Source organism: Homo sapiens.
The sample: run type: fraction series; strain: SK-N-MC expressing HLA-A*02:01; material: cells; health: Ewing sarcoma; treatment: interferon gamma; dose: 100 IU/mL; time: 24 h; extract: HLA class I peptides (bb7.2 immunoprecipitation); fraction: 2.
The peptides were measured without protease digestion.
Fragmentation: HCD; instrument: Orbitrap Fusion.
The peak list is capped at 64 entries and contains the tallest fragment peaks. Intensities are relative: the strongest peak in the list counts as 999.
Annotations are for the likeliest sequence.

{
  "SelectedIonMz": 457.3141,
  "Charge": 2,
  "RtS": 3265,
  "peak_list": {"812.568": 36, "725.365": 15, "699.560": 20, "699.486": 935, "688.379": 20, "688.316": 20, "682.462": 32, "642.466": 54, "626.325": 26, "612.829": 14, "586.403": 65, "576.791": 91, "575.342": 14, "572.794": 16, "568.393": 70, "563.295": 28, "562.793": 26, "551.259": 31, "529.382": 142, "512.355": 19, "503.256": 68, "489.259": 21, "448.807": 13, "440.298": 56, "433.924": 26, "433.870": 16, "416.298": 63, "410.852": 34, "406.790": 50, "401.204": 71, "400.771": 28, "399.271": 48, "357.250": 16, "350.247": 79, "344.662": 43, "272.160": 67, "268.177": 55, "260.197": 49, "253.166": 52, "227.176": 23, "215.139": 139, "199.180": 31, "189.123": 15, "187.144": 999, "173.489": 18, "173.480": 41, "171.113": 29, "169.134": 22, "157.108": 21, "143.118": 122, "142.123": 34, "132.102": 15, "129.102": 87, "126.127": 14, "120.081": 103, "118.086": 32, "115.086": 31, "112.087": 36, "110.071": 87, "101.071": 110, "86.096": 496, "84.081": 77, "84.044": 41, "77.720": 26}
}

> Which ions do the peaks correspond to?
| m/z | ion |
|---|---|
| 132.102 | y1 |
| 260.197 | y2 |
| 416.298 | y3 |
| 529.382 | y4 |
| 642.466 | y5 |
| 699.486 | y6 |
| 350.247 | y6++ |
| 812.568 | y7 |
| 406.790 | y7++ |
| 215.139 | b2 |
| 272.160 | b3 |
| 399.271 | y3-NH3 |
| 512.355 | y4-NH3 |
| 682.462 | y6-NH3 |
| 187.144 | a2 |
| 143.118 | int. LG-CO |
| 171.113 | int. LG |
| 199.180 | int. LI-CO |
| 227.176 | int. LI |
| 440.298 | int. GLIR |
| 84.081 | imm(K-NH3) |
| 86.096 | imm(L/I) |
| 112.087 | imm(R-NH3) |

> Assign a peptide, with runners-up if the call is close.
TLGLIRKL
ID confidence: 99%
Lower-ranked matches: none close